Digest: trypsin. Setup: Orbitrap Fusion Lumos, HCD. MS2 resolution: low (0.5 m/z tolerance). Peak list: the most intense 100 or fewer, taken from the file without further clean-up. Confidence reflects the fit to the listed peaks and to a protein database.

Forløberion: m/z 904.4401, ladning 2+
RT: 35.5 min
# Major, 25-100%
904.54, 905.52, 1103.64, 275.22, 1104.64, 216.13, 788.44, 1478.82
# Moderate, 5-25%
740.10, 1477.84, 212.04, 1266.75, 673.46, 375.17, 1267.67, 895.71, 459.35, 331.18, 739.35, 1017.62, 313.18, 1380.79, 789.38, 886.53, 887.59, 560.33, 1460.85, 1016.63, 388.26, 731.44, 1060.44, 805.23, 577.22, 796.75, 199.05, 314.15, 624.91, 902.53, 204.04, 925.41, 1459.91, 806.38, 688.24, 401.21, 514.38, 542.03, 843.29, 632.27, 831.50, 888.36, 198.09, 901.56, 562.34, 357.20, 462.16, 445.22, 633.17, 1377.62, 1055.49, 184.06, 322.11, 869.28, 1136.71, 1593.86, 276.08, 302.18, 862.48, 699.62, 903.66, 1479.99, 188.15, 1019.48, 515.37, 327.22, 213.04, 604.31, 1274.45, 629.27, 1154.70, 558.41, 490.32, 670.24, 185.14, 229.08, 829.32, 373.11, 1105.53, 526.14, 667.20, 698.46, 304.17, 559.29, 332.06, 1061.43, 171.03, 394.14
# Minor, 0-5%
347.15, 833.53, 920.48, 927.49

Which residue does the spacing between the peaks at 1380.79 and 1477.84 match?
Difference 97.05, in line with proline (P) (residue mass 97.05).

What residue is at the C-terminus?
Lysine, written K.

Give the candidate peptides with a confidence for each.
NTDPNYSDIDLTAIAGK, 99%

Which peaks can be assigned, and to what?
- y11, 1103.64
- y3, 275.22
- b2, 216.13
- y8, 788.44
- y14, 1477.84
- y12, 1266.75
- y7, 673.46
- y12 isotope, 1267.67
- parent-H2O²⁺, 895.71
- y5, 459.35
- b3, 331.18
- y14²⁺, 739.35
- b3-H2O, 313.18
- y13, 1380.79
- y8 isotope, 789.38
- y6, 560.33
- y10, 1016.63
- y4, 388.26
- b2-NH3, 199.05
- y2, 204.04
- b6-NH3, 688.24
- b2-H2O, 198.09
- y9, 901.56
- a2, 188.15

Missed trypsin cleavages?
Zero.

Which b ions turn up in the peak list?
b2 and b3.